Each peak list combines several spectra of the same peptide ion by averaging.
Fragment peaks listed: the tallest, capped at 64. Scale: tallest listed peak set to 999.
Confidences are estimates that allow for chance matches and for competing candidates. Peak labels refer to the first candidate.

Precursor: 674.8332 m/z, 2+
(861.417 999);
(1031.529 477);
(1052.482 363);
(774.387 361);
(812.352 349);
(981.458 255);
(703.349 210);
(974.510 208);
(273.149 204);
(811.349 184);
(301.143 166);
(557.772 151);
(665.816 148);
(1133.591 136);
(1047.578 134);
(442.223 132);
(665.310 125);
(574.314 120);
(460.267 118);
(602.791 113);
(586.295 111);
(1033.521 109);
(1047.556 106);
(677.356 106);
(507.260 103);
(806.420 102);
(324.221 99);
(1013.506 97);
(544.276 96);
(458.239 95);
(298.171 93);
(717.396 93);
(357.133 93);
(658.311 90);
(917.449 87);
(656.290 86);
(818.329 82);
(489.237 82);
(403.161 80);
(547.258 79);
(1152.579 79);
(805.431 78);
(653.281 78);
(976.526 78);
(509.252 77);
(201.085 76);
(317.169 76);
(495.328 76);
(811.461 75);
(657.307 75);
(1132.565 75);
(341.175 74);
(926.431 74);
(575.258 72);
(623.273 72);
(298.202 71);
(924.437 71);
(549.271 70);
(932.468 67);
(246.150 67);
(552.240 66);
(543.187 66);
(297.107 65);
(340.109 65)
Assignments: 357.133 is b(4)-18, 460.267 is y(4), 507.260 is y(10)-18^2, 547.258 is a(6), 557.772 is y(11)-18^2, 574.314 is y(5), 575.258 is b(6), 665.816 is precursor-18^2, 703.349 is y(6), 774.387 is y(7), 861.417 is y(8), 974.510 is y(9), 1013.506 is y(10)-18, 1031.529 is y(10), 1132.565 is y(11)
Proposed peptides:
  DTTGLSAENAELK	99%
Molecular formula: C55H93N15O24
Calculated mass: 1347.6518 Da
Explained intensity: 39%
Cleavages seen: 8 of 12

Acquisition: Sample species: Zea mays. Fragmentation | CID.